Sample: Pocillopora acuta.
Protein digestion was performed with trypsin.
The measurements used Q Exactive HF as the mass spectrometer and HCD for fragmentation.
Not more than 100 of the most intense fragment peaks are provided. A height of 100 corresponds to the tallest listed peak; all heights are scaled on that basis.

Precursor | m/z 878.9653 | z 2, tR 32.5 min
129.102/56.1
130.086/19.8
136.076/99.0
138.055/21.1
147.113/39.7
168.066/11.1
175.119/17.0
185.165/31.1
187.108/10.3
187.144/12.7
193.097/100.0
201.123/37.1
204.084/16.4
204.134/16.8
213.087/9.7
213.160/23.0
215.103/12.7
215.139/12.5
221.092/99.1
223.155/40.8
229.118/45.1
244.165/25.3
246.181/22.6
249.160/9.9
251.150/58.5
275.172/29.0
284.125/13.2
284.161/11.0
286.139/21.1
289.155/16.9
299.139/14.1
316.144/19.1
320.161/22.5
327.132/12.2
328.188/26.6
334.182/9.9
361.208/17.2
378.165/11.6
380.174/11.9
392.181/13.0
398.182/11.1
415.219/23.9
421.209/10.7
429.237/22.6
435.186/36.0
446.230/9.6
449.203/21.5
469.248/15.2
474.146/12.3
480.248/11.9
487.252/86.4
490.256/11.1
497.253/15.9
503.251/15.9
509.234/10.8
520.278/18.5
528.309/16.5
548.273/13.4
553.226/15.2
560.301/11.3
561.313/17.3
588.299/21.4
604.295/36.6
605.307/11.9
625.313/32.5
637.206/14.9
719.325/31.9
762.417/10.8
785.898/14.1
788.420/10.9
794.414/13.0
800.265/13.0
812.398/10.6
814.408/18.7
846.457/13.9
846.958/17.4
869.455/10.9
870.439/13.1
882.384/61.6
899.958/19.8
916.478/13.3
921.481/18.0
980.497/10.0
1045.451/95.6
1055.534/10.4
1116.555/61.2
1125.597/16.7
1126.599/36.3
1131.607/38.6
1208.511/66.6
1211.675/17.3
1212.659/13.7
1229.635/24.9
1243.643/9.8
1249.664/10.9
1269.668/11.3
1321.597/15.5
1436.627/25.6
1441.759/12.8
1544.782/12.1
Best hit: LVSDLIAEQDLSTQPK
Match probability: 90%
Could also be: none found
Elemental formula: C76H129N19O28
Calculated mass: 1755.9254 Da
Precursor error: -5.3 ppm
Bond coverage: 9 of 15
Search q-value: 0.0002
Fragment annotation: 129.102 is y1-H2O; 130.086 is y1-NH3; 147.113 is y1; 185.165 is a2; 213.160 is b2; 244.165 is y2; 415.219 is b4; 560.301 is y5; 788.420 is y7; 916.478 is y8; 1116.555 is y10; 1229.635 is y11; 1544.782 is y14
Likely co-fragmented peptide: HLM[Oxidation]VQPLGYLTPDAGK/2 at m/z 878.46, with 204.134 is y2; 251.150 is b2; 275.172 is y3; 487.252 is y5; 497.253 is b4; 588.299 is y6; 625.313 is b5; 1055.534 is b9; 1131.607 is y11; 1269.668 is b11